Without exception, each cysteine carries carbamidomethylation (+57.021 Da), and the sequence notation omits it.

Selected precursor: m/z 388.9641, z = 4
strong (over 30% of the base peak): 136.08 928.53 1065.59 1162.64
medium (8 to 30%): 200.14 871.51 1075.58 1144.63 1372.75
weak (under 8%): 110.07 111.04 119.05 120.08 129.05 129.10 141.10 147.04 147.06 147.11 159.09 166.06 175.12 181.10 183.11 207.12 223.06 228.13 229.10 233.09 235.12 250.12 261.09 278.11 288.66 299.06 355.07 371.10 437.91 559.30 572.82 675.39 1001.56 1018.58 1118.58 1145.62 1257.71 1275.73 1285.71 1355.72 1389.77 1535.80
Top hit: YNIPHGPVVGSTRR
Chance of being right: 0.99
Modifications: none | Chemical formula: C68H109N23O19 | Calculated monoisotopic mass: 1551.8270 Da | Precursor error: +0.2 ppm | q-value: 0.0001 | Protein match: Emerin (EMD, P50402) | Position in protein: 19-32 | Taxon: Homo sapiens | Precursor neutral mass: 1551.827 Da
Annotated peaks: 110.07 Imm-H, 136.08 Imm-Y, 175.12 y1, 200.14 internal NI-CO, 207.12 internal PH-CO, 228.13 internal NI, 235.12 internal PH, 250.12 a2, 261.09 b2-NH3, 278.11 b2, 288.66 y5++, 559.30 y5-NH3, 572.82 y11-H2O++, 675.39 y6, 871.51 y8, 928.53 y9, 1065.59 y10, 1144.63 y11-H2O, 1145.62 y11-NH3, 1162.64 y11, 1257.71 y12-H2O, 1275.73 y12, 1372.75 y13-NH3, 1389.77 y13

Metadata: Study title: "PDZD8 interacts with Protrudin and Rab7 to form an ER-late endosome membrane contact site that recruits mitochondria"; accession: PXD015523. Sample source (organism): Homo sapiens. Sample details: strain: HCT116; material: cells; treatment: DSP crosslinking; extract: immunoprecipitation, on-bead tryptic digest. The sample was digested using trypsin. Acquired on Q Exactive Plus. Where isotope peaks gave a fragment's charge, it was converted to its singly charged m/z.